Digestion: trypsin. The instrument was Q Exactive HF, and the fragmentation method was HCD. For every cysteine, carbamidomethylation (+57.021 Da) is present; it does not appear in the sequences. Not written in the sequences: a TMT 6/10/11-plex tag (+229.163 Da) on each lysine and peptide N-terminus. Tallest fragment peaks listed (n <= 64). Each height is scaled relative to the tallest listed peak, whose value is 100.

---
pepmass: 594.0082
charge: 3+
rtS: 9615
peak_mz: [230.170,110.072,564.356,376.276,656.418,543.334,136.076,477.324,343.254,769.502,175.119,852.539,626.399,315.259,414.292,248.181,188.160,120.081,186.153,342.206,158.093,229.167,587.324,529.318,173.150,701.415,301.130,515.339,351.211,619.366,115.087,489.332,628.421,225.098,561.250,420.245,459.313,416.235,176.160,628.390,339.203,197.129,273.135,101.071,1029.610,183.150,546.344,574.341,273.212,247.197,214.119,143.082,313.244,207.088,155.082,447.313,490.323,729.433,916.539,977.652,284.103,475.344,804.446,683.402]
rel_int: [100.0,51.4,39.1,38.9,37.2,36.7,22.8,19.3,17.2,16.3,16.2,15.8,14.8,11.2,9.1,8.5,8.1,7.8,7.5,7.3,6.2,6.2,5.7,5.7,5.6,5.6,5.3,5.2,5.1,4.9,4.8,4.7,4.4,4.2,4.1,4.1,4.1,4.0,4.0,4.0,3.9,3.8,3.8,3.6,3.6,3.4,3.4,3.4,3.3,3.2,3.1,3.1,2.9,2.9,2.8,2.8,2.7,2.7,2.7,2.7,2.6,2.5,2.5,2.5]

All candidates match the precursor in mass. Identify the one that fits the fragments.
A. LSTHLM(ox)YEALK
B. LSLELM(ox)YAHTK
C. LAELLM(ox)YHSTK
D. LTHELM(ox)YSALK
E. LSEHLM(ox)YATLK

C, which is LAELLM(ox)YHSTK.

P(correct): 0.99
Fragment assignments:
mz,ion
110.072,imm. H
136.076,imm. Y
207.088,internal HS-H2O
225.098,internal HS
230.170,cleaved tag
273.135,internal YH-CO
301.130,internal YH
315.259,a1
342.206,y4-H2O++
343.254,b1
351.211,y4++
376.276,y1
414.292,b2
459.313,y2-H2O
477.324,y2
515.339,a3
543.334,b3
546.344,y3-H2O
561.250,internal LM(ox)YH
564.356,y3
628.421,a4
656.418,b4
683.402,y4-H2O
701.415,y4
769.502,b5
852.539,b6-CH4SO
916.539,b6